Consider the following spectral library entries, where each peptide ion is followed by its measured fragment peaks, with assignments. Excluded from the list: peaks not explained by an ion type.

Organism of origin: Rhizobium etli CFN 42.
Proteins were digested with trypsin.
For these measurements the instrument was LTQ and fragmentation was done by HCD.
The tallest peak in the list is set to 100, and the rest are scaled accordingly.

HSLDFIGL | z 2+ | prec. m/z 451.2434
(110.07 29) imm. H;
(120.08 18) imm. F;
(132.10 57) y1;
(171.11 10) y2-H2O;
(189.12 96) y2;
(207.09 4) b2-H2O;
(225.10 24) b2;
(316.15 6) SLD internal;
(320.17 4) b3-H2O;
(338.18 8) b3;
(435.20 10) b4-H2O;
(453.21 48) b4;
(463.22 5) SLDF internal;
(572.28 39) a5;
(582.27 21) b5-H2O;
(600.28 100) b5;
(685.37 17) a6;
(695.35 10) b6-H2O;
(713.36 15) b6;
(752.37 5) b7-H2O;
(770.38 11) b7
Est. probability: 0.99

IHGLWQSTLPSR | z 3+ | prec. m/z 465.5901
(110.07 16) imm. H;
(159.09 18) imm. W;
(175.12 27) y1;
(180.11 10) y3^2+;
(189.09 8) ST internal;
(215.14 8) TL internal;
(251.15 20) b2;
(304.17 10) b5^2+;
(308.17 17) b3;
(342.18 14) y3-NH3;
(359.20 100) y3;
(368.20 7) b6^2+;
(421.26 21) b4;
(472.29 31) y4;
(573.34 29) y5;
(607.34 20) b5;
(660.37 52) y6;
(735.39 12) b6;
(905.46 9) b8-H2O
Est. probability: 0.99

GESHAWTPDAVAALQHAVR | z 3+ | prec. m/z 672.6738
(110.07 10) imm. H;
(175.12 17) y1;
(213.09 15) PD internal;
(284.12 13) PDA internal;
(345.22 15) y3;
(362.22 7) y6^2+;
(383.17 8) a4;
(397.74 10) y7^2+;
(411.16 7) b4;
(433.25 18) y8^2+;
(454.20 8) a5;
(474.28 9) y9-NH3^2+;
(482.20 24) b5;
(482.28 34) y4;
(491.21 8) b9^2+;
(517.72 8) b10-H2O^2+;
(526.73 29) b10^2+;
(576.26 17) b11^2+;
(610.34 42) y5;
(611.78 9) b12^2+;
(624.35 26) y12^2+;
(668.28 17) b6;
(674.87 10) y13^2+;
(723.43 45) y6;
(751.31 10) b7-H2O;
(769.33 37) b7;
(794.47 60) y7;
(865.50 100) y8;
(947.54 14) y9-NH3;
(964.57 17) y9;
(981.41 13) b9;
(1035.61 7) y10;
(1052.45 57) b10;
(1151.51 11) b11;
(1247.69 16) y12
Est. probability: 0.99